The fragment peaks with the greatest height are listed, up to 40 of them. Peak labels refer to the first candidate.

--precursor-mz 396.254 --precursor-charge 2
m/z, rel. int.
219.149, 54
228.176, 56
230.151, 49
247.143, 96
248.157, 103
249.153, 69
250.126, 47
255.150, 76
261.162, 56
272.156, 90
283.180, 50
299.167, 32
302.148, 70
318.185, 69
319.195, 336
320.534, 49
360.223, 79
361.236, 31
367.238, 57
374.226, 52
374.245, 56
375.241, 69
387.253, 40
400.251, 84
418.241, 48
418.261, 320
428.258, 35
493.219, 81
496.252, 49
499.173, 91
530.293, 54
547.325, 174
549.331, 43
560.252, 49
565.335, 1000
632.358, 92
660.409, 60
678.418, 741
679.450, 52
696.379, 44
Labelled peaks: 248.157 [y2] | 319.195 [y3] | 418.261 [y4] | 565.335 [y5] | 678.418 [y6] | 374.245 [b3] | 230.151 [y2-H2O] | 400.251 [y4-H2O] | 547.325 [y5-H2O] | 660.409 [y6-H2O] | 387.253 [parent-H2O^2] | 219.149 [internal FV-CO] | 247.143 [internal FV]
Peptide: ILFVATK [almost certain, 98%]
Modified residues: none
Elemental formula: C39H66N8O9
Theoretical neutral mass: 790.4953 Da
Share of listed intensity explained: 66%
Cleavages seen: 5 of 6
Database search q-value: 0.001
Protein: Small ribosomal subunit protein uS2 (rpsB, A5FJG9)
Order taken from the database: T6-K7

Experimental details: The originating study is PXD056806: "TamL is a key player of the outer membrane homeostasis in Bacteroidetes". The analysed material came from Flavobacterium johnsoniae. The sample: medium: CYE medium. Digestion protease: trypsin. Acquired on timsTOF Pro.